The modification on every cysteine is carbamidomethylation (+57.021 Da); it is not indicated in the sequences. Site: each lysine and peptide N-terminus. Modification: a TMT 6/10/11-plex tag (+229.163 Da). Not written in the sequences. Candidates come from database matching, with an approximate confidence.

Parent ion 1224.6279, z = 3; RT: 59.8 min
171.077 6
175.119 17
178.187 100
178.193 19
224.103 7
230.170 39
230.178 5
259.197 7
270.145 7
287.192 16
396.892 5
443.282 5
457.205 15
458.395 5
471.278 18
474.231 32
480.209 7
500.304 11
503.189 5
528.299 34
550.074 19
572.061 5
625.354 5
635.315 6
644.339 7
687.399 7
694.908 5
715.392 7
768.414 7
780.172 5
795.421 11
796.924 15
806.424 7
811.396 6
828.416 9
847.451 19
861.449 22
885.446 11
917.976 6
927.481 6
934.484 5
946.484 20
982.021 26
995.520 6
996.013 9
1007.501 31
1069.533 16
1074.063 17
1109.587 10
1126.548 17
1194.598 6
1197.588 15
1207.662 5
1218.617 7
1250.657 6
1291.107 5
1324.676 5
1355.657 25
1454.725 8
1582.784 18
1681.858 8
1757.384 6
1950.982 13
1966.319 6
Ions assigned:
- int P[Oxidation]G, 171.077
- y1, 175.119
- tag ion, 230.170
- a1, 259.197
- int P[Oxidation]GV, 270.145
- b1, 287.192
- a3, 443.282
- y4-NH3, 457.205
- b3, 471.278
- y4, 474.231
- int PP[Oxidation]GPD, 480.209
- a4, 500.304
- b4, 528.299
- b5, 625.354
- y6, 644.339
- b12^2, 768.414
- b7, 795.421
- b13^2, 796.924
- y8-NH3, 811.396
- y8, 828.416
- b14^2, 861.449
- y9, 885.446
- b15^2, 917.976
- b16^2, 946.484
- b17^2, 996.013
- b9, 1007.501
- y11, 1069.533
- b19^2, 1074.063
- b20^2, 1109.587
- y12, 1126.548
- y13, 1197.588
- parent-H2O^3, 1218.617
- y27-NH3^2, 1324.676
- y15, 1355.657
- y16, 1454.725
- y18, 1582.784
- y19, 1681.858
- y22, 1950.982
Shortlist: {"GPSGPP[Oxidation]GPDGNKGEP[Oxidation]GVVGAVGTAGPSGPSGLP[Oxidation]GER": "likely"}

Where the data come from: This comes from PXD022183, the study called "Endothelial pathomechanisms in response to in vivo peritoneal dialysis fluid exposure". Sample origin: Homo sapiens. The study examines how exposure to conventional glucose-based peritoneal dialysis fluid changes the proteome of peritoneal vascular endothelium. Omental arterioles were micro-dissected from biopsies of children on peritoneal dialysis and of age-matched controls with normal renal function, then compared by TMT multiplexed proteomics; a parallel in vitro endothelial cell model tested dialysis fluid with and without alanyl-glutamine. Digestion was done with trypsin. MS2 spectra: HCD, acquired on Q Exactive.